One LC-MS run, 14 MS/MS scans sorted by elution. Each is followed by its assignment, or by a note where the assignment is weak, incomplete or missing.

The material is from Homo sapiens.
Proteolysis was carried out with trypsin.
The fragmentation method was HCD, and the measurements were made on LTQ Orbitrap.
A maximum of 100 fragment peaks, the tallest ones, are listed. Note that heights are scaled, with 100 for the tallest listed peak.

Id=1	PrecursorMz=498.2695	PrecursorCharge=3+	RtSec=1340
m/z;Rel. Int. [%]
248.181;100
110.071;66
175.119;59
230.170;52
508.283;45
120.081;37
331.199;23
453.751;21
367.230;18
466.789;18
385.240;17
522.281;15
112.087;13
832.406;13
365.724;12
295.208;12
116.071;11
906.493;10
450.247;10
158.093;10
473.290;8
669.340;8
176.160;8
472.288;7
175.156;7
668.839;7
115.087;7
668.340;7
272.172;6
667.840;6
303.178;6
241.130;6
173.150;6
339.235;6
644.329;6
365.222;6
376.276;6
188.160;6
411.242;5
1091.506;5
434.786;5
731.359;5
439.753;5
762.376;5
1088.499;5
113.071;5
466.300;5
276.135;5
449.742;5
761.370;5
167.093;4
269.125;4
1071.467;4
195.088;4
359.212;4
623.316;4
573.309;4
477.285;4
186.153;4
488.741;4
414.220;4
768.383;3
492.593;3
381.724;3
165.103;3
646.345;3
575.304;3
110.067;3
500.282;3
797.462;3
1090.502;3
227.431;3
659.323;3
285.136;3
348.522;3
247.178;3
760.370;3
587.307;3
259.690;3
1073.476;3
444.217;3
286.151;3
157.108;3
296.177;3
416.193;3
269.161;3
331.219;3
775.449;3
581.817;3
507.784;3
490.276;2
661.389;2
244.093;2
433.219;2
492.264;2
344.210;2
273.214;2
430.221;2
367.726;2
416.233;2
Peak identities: none made
Best hit: no reliable match

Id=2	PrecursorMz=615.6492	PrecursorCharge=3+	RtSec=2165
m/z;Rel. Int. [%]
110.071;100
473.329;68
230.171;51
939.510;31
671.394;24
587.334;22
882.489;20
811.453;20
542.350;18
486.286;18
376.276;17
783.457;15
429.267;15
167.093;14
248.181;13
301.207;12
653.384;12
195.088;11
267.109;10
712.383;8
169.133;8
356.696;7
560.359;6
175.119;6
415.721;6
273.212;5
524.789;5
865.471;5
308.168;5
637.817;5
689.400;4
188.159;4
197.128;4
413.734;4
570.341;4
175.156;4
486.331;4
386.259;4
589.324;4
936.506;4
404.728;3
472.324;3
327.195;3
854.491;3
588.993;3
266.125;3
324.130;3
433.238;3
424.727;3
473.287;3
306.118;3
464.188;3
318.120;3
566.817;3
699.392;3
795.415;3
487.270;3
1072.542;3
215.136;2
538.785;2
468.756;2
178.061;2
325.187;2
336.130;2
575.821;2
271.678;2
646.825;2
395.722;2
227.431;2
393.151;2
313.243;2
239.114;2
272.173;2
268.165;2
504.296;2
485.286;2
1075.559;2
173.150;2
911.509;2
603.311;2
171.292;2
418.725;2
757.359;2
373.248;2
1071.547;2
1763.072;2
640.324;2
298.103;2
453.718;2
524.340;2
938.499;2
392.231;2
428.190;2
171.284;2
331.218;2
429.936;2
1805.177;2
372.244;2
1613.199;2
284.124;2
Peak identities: none made
Best hit: unidentified

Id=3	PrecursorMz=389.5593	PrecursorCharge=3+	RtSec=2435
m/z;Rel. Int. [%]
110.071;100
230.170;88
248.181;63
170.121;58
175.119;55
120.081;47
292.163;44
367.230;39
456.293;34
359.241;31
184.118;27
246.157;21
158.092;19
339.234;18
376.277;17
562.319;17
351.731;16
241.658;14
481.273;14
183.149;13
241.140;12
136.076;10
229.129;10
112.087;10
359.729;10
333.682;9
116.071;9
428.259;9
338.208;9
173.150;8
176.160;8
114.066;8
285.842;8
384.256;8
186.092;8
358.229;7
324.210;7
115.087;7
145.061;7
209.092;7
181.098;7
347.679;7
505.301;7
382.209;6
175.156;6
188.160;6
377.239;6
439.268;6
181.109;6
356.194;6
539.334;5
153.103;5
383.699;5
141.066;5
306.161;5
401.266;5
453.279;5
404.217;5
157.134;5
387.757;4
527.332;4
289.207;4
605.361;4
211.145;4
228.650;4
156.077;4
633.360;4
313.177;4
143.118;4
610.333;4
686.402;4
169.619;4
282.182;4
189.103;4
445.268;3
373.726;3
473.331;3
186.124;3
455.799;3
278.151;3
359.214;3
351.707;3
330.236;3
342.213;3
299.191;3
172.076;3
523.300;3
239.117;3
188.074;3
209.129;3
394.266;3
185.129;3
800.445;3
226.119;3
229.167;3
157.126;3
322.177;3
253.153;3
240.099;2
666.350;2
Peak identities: none made
Best hit: unidentified

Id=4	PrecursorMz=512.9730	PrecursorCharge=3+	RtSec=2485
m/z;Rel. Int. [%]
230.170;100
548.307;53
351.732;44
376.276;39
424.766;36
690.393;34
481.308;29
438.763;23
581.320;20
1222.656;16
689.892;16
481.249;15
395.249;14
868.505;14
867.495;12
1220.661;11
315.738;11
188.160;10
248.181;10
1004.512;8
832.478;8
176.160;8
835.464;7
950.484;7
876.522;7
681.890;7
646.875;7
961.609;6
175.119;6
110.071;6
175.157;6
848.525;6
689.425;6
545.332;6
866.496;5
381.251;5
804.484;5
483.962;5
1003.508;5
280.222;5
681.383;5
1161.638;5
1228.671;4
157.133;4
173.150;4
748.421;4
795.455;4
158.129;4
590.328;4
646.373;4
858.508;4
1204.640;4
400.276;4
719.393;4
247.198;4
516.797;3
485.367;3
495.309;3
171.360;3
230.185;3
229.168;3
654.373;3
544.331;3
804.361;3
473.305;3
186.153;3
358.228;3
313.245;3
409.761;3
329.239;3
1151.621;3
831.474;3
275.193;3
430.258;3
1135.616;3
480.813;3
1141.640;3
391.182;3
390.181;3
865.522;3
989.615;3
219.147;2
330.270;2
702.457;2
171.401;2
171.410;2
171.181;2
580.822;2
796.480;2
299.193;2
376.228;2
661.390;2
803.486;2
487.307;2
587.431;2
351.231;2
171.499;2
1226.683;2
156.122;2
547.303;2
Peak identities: none made
Best hit: no peptide assigned

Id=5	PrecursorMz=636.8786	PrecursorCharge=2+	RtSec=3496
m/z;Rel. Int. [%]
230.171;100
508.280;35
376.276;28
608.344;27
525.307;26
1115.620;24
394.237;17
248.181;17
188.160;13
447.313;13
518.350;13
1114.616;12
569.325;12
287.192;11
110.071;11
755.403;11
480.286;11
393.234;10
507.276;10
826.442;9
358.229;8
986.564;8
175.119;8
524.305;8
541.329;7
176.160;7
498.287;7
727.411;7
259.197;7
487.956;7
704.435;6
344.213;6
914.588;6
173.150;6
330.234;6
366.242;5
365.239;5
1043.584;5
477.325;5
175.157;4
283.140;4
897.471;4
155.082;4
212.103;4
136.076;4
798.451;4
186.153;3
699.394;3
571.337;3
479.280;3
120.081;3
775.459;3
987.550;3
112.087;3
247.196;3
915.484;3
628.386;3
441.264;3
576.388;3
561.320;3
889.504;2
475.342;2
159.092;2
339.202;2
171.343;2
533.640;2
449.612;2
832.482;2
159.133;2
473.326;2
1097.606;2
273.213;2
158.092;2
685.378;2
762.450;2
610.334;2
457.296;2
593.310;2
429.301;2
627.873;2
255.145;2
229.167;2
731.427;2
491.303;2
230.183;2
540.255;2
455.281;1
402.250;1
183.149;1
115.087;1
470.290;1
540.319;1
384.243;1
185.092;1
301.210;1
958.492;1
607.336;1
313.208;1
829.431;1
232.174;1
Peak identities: 112.09: Imm-R-NH3 | 230.17: intact tag | 259.20: a1 | 287.19: b1 | 376.28: y1 | 384.24: b2 | 441.26: b3 | 541.33: a4 | 569.33: b4 | 627.87: parent-H2O++ | 704.44: y4 | 832.48: y5 | 889.50: y6 | 897.47: b7 | 986.56: y7
Best hit: (+229.16)-GPGQDRGK(+229.16) (weak, 40%)

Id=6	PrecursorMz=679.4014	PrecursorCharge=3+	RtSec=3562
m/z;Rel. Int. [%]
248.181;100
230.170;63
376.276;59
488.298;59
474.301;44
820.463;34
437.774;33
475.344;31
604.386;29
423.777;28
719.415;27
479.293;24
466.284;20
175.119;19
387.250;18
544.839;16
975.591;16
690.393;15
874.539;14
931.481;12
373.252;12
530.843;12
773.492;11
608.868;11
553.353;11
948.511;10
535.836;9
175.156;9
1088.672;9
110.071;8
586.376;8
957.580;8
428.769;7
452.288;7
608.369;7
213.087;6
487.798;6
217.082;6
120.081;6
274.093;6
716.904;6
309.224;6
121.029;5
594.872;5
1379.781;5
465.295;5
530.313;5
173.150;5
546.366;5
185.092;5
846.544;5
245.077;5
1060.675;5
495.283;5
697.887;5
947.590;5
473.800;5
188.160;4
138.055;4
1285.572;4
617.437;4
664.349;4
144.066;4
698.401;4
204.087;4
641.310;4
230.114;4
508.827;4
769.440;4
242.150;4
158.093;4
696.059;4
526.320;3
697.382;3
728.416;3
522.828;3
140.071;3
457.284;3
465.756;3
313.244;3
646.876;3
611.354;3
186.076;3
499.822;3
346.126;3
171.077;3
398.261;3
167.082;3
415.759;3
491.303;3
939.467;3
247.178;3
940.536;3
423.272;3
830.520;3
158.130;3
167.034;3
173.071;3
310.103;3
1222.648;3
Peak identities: none made
Best hit: unidentified

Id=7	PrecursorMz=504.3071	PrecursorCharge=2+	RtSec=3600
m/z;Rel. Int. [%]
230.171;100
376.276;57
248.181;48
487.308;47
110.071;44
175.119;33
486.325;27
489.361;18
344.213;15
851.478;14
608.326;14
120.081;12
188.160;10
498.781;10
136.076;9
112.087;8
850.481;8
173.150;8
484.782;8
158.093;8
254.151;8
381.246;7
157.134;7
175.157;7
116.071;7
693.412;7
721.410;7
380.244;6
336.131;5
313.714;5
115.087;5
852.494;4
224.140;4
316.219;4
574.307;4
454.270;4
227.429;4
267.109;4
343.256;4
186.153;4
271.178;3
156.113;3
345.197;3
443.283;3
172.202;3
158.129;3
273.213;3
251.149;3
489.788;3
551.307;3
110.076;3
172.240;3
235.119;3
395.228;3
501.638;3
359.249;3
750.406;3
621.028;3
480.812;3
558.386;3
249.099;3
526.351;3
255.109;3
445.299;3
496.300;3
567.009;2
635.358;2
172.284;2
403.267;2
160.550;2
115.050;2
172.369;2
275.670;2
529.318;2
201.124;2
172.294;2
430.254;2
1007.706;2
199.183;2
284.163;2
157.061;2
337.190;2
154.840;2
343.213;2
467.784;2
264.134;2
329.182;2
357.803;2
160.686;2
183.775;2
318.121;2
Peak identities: none made
Best hit: none found

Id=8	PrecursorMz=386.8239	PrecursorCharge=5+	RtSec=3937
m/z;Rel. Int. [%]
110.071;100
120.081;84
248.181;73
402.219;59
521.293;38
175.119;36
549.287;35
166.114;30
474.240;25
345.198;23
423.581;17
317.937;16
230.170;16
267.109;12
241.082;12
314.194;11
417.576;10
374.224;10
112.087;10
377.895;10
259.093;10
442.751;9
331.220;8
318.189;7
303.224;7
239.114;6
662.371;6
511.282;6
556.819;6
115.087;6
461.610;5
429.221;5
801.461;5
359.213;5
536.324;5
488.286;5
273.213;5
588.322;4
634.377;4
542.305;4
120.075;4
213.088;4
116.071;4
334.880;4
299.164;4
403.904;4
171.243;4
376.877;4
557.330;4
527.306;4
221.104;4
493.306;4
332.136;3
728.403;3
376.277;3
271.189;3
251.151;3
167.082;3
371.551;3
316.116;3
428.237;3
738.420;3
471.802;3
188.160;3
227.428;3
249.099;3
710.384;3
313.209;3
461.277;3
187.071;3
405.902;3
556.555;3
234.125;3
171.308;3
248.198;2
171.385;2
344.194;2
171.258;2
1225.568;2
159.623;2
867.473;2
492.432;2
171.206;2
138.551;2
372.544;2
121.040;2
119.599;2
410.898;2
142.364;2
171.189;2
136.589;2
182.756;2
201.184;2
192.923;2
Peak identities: none made
Best hit: unidentified

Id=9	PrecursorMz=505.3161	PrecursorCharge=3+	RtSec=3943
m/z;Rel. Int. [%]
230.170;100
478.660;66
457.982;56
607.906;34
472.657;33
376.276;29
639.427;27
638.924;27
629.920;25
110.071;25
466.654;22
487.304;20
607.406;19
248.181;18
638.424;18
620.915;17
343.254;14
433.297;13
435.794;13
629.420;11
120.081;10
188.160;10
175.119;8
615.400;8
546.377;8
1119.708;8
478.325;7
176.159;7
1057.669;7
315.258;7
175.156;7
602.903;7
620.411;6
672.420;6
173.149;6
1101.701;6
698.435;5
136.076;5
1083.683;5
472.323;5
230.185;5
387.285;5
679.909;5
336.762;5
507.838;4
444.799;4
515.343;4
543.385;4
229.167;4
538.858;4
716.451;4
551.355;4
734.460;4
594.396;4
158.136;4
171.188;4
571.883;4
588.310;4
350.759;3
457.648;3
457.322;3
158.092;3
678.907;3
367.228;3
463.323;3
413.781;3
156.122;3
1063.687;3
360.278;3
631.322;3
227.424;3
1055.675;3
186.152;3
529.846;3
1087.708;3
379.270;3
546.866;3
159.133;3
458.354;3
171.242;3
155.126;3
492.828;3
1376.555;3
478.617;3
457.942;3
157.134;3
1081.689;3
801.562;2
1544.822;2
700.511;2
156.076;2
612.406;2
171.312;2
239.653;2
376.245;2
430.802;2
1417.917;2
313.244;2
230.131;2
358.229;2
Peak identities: 110.07: Imm-H | 158.09: y1-NH3 | 175.12: y1 | 230.17: intact tag | 315.26: a1 | 343.25: b1 | 350.76: b2++ | 463.32: b4-H2O++ | 472.32: b4++ | 507.84: b5++ | 551.36: b6++ | 700.51: b2 | 1083.68: b6-H2O | 1101.70: b6
Best hit: (+229.16)-LK(+229.16)SRASHTR (moderate, 70%)

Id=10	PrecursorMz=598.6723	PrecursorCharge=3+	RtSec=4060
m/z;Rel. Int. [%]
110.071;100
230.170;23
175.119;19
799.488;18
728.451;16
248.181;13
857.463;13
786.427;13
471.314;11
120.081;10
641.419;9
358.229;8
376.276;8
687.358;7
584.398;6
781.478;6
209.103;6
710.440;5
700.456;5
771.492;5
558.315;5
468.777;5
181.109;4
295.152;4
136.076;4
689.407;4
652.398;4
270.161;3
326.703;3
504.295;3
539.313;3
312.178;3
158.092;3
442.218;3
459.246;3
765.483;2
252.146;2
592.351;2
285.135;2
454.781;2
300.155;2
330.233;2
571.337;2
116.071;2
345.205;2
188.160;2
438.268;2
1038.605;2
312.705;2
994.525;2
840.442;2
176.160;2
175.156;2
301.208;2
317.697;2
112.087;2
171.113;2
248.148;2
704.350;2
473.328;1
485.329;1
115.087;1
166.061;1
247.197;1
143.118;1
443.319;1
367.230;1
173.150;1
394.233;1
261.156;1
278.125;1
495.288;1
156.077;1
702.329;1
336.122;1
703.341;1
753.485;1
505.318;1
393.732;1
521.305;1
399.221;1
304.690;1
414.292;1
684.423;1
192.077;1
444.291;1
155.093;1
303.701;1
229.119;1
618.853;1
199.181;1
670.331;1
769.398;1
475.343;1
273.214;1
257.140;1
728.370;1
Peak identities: none made
Best hit: not identified
Several fragments fit a peptide of similar m/z: (+229.16)-AHTLILQPPSEK(+229.16), 3+, precursor 598.03. Ions: 376.28: y1 | 438.27: b2 | 505.32: y2 | 539.31: b3 | 592.35: y3 | 652.40: b4 | 689.41: y4 | 765.48: b5

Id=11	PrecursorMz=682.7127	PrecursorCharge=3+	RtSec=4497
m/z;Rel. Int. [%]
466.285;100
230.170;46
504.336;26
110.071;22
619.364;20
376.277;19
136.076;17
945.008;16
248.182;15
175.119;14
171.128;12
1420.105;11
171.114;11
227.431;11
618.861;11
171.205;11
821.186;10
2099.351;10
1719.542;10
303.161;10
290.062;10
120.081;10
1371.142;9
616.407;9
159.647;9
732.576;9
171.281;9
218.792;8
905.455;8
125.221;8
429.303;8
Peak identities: none made
Best hit: unassigned

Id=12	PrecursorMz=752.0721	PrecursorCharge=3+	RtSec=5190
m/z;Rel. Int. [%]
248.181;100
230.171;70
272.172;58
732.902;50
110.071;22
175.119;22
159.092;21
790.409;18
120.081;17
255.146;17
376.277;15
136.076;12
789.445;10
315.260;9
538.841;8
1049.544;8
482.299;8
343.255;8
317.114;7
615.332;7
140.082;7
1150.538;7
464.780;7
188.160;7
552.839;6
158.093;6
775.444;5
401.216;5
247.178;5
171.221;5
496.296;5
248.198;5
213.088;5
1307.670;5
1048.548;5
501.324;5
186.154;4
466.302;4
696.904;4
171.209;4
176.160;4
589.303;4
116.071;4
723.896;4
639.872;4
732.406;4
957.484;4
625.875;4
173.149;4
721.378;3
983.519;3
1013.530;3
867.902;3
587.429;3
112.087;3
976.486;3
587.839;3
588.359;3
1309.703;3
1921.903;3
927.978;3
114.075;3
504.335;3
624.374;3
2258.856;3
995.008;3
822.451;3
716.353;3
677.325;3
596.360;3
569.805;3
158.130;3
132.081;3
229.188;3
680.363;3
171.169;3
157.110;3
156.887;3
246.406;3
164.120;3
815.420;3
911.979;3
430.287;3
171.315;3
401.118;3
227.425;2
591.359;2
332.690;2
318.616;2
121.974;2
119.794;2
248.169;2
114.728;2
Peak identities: none made
Best hit: no peptide assigned

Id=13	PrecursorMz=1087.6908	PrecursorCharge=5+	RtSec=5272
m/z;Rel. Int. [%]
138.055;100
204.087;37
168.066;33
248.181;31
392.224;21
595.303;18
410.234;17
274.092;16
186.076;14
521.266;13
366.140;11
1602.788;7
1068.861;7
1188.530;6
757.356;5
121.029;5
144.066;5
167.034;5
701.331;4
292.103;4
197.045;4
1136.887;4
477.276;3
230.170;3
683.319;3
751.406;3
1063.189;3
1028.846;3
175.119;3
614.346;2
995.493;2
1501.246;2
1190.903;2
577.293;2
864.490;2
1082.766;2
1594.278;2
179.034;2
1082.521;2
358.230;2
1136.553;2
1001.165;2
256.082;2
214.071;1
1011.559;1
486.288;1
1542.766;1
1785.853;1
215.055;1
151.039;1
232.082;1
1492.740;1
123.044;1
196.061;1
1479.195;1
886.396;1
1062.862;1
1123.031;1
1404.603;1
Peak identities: none made
Best hit: unassigned

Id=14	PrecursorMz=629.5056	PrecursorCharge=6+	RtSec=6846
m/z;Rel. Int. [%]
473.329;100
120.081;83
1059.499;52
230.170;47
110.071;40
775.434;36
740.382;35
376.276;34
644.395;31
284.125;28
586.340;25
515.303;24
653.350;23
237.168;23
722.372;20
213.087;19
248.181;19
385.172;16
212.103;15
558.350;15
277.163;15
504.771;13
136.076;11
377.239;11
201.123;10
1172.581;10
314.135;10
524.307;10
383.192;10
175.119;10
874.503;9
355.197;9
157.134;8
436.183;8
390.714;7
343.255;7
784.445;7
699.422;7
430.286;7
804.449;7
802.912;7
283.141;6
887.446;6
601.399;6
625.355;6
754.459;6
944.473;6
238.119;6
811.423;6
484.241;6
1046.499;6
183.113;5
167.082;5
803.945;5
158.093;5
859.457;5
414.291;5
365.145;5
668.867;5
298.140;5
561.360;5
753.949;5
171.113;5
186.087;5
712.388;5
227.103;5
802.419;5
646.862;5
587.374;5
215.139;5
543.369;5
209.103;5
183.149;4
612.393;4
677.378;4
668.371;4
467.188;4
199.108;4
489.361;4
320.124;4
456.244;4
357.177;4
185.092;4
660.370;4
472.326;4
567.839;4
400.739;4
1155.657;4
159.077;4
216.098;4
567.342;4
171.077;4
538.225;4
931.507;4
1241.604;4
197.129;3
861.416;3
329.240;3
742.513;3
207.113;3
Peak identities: none made
Best hit: not identified